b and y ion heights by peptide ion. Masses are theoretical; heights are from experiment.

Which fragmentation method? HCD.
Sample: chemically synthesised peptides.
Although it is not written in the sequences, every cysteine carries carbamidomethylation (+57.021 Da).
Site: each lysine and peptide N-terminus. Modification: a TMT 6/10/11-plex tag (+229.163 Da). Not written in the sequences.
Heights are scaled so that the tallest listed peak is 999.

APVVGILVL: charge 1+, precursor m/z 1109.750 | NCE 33
231.170,20 y2
301.207,869 b1
344.254,20 y3
398.260,160 b2
497.328,699 b3
596.397,689 b4
653.418,999 b5
766.502,939 b6
809.549,70 y8
879.586,769 b7
978.655,280 b8

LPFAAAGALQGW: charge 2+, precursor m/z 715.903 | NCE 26
205.097,333 y1
262.119,466 y2
343.254,233 b1
390.177,500 y3
503.261,166 y4
587.375,67 b3
631.320,67 y6
658.413,200 b4
702.357,67 y7
729.450,366 b5
800.487,333 b6
857.508,266 b7
928.545,999 b8
1041.629,599 b9
1169.688,166 b10
1226.709,67 b11

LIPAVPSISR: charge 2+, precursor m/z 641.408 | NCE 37
175.119,150 y1
262.151,20 y2
280.164,40 y5 2+
343.254,789 b1
375.235,10 y3
413.743,10 y8 2+
456.338,559 b2
559.320,130 y5
624.428,150 b4
658.388,20 y6
723.497,230 b5
729.425,50 y7
826.478,999 y8
907.581,40 b7
939.562,270 y9
1020.665,10 b8
1107.698,40 b9

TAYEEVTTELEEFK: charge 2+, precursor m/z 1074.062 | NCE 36
331.218,549 b1
376.276,769 y1
402.255,709 b2
523.344,659 y2
565.318,519 b3
652.387,440 y3
694.361,619 b4
781.429,350 y4
823.404,999 b5
894.513,500 y5
922.472,639 b6
1023.520,470 b7
1124.604,360 y7
1225.651,509 y8
1253.610,300 b9
1324.720,200 y9
1366.694,110 b10
1453.762,140 y10
1495.737,140 b11
1582.805,90 y11
1624.779,90 b12
1745.868,40 y12
1771.848,30 b13

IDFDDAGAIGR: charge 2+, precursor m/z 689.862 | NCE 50
175.119,999 y1
232.140,240 y2
343.254,400 b1
345.224,90 y3
416.262,40 y4
458.281,589 b2
473.283,70 y5
544.320,619 y6
605.350,140 b3
659.347,150 y7
720.377,270 b4
835.404,480 b5
906.441,70 b6
921.442,60 y9
963.462,90 b7

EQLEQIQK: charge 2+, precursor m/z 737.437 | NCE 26
359.213,609 b1
376.276,649 y1
487.271,440 b2
504.334,689 y2
600.355,480 b3
617.418,270 y3
729.398,999 b4
745.477,450 y4
857.457,450 b5
874.520,410 y5
970.541,420 b6
987.604,400 y6
1098.599,599 b7
1115.662,569 y7

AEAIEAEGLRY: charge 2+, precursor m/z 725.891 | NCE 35
182.081,57 y1
301.207,628 b1
338.182,143 y2
430.250,885 b2
451.266,57 y3
501.287,913 b3
508.288,999 y4
614.371,742 b4
635.354,371 b10 2+
637.330,86 y5
708.367,542 y6
743.414,942 b5
814.451,428 b6
837.410,143 y7
943.493,314 b7
950.494,114 y8
1000.515,400 b8
1021.531,257 y9
1113.599,86 b9
1150.574,143 y10

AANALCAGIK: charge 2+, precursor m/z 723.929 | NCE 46
301.207,739 b1
372.244,470 b2
376.276,460 y1
486.287,999 b3
489.360,80 y2
546.381,180 y3
557.324,629 b4
617.418,130 y4
670.409,240 b5
777.449,60 y5
830.439,130 b6
890.533,20 y6
901.476,50 b7
958.498,50 b8